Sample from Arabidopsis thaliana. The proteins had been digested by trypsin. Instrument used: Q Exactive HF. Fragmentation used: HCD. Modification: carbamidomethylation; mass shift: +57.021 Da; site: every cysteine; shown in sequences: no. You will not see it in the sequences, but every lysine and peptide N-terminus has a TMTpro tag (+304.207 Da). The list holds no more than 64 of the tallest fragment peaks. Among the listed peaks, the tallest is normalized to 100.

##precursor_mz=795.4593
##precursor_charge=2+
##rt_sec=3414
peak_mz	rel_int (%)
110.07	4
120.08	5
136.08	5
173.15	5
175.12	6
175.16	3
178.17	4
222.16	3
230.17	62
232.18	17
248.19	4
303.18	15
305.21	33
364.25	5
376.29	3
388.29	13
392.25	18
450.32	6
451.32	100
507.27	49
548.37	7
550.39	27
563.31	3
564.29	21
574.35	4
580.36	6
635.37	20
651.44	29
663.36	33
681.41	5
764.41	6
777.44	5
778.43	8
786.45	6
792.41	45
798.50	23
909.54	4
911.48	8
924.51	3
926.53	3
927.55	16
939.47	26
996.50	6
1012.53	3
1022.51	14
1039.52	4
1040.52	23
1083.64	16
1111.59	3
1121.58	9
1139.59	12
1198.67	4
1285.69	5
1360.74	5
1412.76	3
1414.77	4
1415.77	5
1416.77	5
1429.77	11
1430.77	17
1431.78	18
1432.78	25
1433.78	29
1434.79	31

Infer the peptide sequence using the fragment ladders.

The precursor appears at m/z 795.4593 with charge 2+; its neutral mass is 1588.904 Da.

The y ladder begins at 19.018 (water plus a proton) and is read from the C-terminus:
y1 451.32: +432.30 = K(+304.21)
y2 550.39: +99.07 = V
y3 651.44: +101.05 = T
y4 798.50: +147.06 = F
y5 927.55: +129.05 = E
y? 1083.64: +156.09 = tentatively R, or G + V, order unknown
y? 1198.67: +115.03 = D
Interval from the last y ion to the full peptide (MH+): 391.24 = S with the terminal +304.21

The b ions, taken from the N-terminus, build up from a proton (1.007):
b1 392.25: +391.24 = S with the terminal +304.21
b2 507.27: +115.02 = D
b3 564.29: +57.02 = G
b4 663.36: +99.07 = V
b5 792.41: +129.05 = E
b6 939.47: +147.06 = F
b7 1040.52: +101.05 = T
b8 1139.59: +99.07 = V
From: last b ion; to: whole peptide (MH+ - H2O); difference: 432.31 = K(+304.21)

The peptide that matches is SDGVEFTVK, with a calculated mass of 1588.896 Da.

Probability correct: 99%
Peak annotations:
120.08 imm(F)
305.21 cleaved tag
364.25 a1
392.25 b1
451.32 y1
507.27 b2
550.39 y2
564.29 b3
635.37 a4
651.44 y3
663.36 b4
764.41 a5
786.45 p-H2O²⁺
792.41 b5
798.50 y4
909.54 y5-H2O
911.48 a6
927.55 y5
939.47 b6
1012.53 a7
1022.51 b7-H2O
1040.52 b7
1083.64 y7
1111.59 a8
1121.58 b8-H2O
1139.59 b8
1198.67 y8